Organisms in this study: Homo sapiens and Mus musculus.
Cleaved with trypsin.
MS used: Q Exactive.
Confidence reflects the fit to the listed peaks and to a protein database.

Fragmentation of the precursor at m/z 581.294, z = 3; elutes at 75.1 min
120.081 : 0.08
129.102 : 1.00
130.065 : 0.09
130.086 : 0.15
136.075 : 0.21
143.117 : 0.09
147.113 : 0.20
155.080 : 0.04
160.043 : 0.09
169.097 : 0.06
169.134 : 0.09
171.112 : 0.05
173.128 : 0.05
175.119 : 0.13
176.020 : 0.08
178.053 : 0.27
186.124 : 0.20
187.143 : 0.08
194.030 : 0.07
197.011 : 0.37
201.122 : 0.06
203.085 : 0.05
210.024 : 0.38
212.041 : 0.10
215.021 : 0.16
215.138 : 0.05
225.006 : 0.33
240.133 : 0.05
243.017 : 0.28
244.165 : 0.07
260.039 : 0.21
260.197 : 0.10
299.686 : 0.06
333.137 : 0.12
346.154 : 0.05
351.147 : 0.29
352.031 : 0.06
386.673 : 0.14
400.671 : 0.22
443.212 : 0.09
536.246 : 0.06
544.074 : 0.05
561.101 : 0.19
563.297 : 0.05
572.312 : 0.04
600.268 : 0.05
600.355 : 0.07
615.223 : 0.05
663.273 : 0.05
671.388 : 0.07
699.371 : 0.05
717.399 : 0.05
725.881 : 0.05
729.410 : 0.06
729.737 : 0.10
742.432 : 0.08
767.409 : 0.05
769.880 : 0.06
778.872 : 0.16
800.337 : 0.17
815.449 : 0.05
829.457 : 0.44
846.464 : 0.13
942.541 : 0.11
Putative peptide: GKC[Carbamidomethyl]TTDHISAAGPWLK (99%)
Mods: carbamidomethylation on C3; Elemental formula: C76H120N22O23S; Calculated monoisotopic mass: 1740.8617 Da; Backbone bonds with an ion: 10 of 15
Annotated peaks: 147.113 y1, 260.197 y2, 600.355 y5, 671.388 y6, 742.432 y7, 829.457 y8, 942.541 y9, 778.872 y14(2+), 186.124 b2, 346.154 b3, 663.273 b6, 800.337 b7, 400.671 b7(2+), 536.246 b10(2+), 129.102 y1-H2O, 130.086 y1-NH3, 769.880 y14-H2O(2+), 169.097 b2-NH3